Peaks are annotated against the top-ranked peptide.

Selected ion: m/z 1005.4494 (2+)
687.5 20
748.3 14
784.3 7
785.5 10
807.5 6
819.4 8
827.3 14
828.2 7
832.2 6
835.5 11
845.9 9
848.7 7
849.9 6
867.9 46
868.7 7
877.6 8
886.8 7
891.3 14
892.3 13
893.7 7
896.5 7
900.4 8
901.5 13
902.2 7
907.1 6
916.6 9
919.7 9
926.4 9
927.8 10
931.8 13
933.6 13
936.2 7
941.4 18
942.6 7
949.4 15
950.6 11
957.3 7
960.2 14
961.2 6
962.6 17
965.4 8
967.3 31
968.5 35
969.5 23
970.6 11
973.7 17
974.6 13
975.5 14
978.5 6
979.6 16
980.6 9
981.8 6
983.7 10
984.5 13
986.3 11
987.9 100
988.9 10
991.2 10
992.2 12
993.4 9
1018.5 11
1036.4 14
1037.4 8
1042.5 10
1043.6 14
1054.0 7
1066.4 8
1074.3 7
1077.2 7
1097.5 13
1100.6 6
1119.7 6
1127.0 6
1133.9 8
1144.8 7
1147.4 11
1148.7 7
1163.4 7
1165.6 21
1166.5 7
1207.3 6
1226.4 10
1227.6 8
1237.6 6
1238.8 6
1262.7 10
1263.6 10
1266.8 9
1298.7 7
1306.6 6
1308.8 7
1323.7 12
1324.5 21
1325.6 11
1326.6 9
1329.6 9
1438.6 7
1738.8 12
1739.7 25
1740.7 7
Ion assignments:
y9 968.5
y9 isotope 969.5
y10 1097.5
b15 1738.8
b8 1042.5
y11 1226.4
b7-NH3 896.5
b6 784.3
Candidate peptides:
1. YNLFM(ox)VEEPNSEGPDPR | 0.90
PTMs: oxidation on M5
Chemical formula: C87H128N22O31S
Bond coverage: 4 of 16
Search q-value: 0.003
Source protein: Peptidase M50 domain-containing protein (KP509_08G062200, A0A8T2UAI8)
Position in protein: 311-327

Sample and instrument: Sample from Ceratopteris richardii. Recorded for this sample: run type: fraction series; material: frond extract; extract: native extract, size exclusion chromatography. The peptides come from proteins digested with trypsin. Instrument: Orbitrap Fusion. MS2 resolution: low (0.5 m/z tolerance).